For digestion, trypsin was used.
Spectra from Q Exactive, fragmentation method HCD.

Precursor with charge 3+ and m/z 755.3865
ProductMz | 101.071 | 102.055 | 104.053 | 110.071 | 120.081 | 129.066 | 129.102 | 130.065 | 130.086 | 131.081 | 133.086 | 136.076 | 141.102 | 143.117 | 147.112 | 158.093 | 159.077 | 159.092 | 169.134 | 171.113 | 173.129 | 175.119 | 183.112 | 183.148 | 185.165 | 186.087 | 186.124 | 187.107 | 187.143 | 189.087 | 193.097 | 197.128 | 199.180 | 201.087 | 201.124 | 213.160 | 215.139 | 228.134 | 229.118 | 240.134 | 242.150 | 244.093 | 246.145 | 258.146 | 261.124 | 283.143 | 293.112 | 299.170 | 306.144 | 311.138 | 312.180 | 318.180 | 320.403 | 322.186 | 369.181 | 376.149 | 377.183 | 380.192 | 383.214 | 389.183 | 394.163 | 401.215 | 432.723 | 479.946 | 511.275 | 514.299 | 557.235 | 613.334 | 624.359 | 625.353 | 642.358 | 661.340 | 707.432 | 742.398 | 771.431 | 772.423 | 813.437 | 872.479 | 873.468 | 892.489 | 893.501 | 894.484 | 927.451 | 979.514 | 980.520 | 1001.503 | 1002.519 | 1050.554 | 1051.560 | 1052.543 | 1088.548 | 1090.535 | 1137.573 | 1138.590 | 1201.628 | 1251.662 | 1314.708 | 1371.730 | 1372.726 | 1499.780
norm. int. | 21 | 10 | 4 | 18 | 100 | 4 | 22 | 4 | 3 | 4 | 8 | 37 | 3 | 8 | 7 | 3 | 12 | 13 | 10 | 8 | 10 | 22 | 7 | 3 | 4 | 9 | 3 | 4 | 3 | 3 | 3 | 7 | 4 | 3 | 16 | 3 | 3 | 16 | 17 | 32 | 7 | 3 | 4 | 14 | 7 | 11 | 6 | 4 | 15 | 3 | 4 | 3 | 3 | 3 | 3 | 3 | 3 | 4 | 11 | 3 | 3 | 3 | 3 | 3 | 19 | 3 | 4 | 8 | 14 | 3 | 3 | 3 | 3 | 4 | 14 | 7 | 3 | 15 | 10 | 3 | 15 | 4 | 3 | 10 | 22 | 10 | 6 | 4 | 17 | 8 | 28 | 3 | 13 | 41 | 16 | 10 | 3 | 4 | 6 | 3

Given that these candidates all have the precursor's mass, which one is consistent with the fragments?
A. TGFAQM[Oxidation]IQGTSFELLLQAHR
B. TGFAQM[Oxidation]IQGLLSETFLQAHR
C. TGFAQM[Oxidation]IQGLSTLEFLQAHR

Answer: B

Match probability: 99%
Ion assignments: [(101.071, "imm Q"), (102.055, "imm E"), (104.053, "imm M"), (110.071, "imm H"), (120.081, "imm F"), (131.081, "a2"), (158.093, "y1-NH3"), (159.077, "b2"), (175.119, "y1"), (299.170, "int(IQG)"), (306.144, "b3"), (312.180, "y2"), (377.183, "b4"), (383.214, "y3"), (389.183, "int(QM[Oxidation]I)"), (511.275, "y4"), (624.359, "y5"), (771.431, "y6"), (872.479, "y7"), (1001.503, "y8"), (1088.548, "y9"), (1201.628, "y10"), (1314.708, "y11"), (1371.730, "y12"), (1372.726, "y12 13C"), (1499.780, "y13")]